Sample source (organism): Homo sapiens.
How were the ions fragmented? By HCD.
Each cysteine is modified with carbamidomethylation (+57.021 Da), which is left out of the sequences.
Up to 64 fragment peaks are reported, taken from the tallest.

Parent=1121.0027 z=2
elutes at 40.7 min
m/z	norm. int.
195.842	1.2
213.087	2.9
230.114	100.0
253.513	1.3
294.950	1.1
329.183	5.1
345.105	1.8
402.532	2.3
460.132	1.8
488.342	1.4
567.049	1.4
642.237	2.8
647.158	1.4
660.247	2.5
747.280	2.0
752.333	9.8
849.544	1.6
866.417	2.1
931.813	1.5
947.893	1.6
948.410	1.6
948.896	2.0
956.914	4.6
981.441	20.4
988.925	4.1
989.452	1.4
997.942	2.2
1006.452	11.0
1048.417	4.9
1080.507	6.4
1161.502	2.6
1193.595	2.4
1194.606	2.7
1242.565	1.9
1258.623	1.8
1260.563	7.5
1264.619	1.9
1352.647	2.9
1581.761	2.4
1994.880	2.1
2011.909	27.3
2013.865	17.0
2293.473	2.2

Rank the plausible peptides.
DGGDDSISTEALVN[+0.9840]GHANSAVPN (95%)

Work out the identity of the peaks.
213.087 is y2-NH3; 230.114 is y2; 329.183 is y3; 345.105 is b4; 460.132 is b5; 642.237 is b7-H2O; 660.247 is b7; 747.280 is b8; 866.417 is y9; 948.410 is b20-NH3²⁺; 956.914 is b20²⁺; 981.441 is y10; 997.942 is b21-NH3²⁺; 1006.452 is b21²⁺; 1048.417 is b11; 1080.507 is y11; 1161.502 is b12; 1193.595 is y12; 1194.606 is y12 iso1; 1242.565 is b13-H2O; 1260.563 is b13; 1264.619 is y13; 1581.761 is y16; 1994.880 is b21-NH3; 2011.909 is b21

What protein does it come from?
Ubiquitin carboxyl-terminal hydrolase 10 (USP10, Q14694), residues 165 to 187.